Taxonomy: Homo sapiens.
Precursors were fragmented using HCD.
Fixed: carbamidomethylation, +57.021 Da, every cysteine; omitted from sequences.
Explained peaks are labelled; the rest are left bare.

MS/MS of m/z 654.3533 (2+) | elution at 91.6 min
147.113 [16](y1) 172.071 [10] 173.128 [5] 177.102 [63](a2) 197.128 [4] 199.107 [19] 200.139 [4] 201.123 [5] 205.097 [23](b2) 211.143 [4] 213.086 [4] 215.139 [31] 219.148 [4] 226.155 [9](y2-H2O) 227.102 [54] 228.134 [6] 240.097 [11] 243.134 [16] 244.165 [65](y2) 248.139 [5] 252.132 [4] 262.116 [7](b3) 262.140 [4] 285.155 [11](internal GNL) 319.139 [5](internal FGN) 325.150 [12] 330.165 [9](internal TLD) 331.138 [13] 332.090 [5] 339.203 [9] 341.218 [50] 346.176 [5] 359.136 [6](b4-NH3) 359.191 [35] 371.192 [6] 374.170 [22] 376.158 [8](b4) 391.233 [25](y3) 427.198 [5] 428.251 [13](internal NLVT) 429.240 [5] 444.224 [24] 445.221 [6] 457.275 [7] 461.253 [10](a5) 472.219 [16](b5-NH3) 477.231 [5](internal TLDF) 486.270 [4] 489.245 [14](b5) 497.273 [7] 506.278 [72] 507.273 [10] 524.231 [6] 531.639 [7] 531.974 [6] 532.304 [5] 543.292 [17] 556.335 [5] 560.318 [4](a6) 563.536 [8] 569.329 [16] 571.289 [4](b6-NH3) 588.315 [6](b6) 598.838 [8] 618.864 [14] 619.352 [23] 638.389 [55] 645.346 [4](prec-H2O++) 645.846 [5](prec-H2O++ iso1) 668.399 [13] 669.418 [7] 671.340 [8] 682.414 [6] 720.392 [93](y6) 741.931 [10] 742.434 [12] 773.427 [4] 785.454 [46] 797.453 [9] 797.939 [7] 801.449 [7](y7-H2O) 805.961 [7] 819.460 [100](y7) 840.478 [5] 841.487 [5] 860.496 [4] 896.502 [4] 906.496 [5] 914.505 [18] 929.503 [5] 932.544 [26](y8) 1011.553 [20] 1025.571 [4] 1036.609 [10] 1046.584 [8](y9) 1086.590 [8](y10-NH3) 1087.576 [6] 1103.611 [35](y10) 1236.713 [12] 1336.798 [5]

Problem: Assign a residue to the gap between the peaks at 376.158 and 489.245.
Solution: Subtraction gives 113.087, which matches the residue mass of leucine or isoleucine (L/I) (113.084).

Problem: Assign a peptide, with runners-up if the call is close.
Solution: GFGNLVTLDFPK
Conf.: confident, 99%

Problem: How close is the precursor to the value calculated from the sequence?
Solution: The computed m/z is 654.3533; the error is therefore -0.1 ppm.

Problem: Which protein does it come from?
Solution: Serine/threonine-protein kinase TAO3 (TAOK3, Q9H2K8), residues 883 to 894.